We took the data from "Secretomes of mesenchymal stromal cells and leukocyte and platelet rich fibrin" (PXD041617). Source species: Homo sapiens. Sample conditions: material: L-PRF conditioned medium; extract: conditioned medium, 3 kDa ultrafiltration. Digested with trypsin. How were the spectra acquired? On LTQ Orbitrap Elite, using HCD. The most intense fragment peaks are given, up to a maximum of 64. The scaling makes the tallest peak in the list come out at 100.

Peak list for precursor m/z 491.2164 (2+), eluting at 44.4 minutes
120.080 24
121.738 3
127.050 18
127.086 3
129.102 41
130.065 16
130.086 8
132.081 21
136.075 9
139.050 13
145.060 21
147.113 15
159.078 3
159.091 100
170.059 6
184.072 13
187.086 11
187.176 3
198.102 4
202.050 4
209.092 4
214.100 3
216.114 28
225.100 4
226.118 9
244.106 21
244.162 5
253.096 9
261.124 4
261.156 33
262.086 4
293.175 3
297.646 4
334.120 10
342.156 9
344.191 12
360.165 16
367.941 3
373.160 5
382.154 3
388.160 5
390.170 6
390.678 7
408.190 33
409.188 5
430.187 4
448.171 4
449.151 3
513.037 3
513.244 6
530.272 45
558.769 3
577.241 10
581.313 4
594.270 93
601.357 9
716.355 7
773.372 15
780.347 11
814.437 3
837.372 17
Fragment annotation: {"159.091": "immonium W", "594.270": "y4", "530.272": "y4-64", "129.102": "y1-18", "261.156": "y2", "408.190": "y3", "216.114": "int. GW-28", "244.106": "int. GW", "145.060": "b2", "127.050": "b2-18", "837.372": "y6", "360.165": "a4", "773.372": "y6-64", "147.113": "y1", "184.072": "b3-18", "344.191": "y3-64", "780.347": "y5", "334.120": "int. WM(+15.99)", "577.241": "y4-17", "130.086": "y1-17", "716.355": "y5-64", "390.678": "y5^2", "388.160": "b4", "430.187": "int. GWW", "262.086": "int. M(+15.99)N"}
Matches:
  GSGWWM(+15.99)NK (confidence 0.99)
Modifications: oxidation on M6
Elemental formula: C44H60N12O12S
Error: +0.8 ppm
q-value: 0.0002
Source protein: Fibrinogen gamma chain (FGG, P02679)
Taxon: Homo sapiens
Precursor neutral mass: 980.418 Da
Specificity: one end was not made by the enzyme
Residues whose order the peaks leave open: G1-S2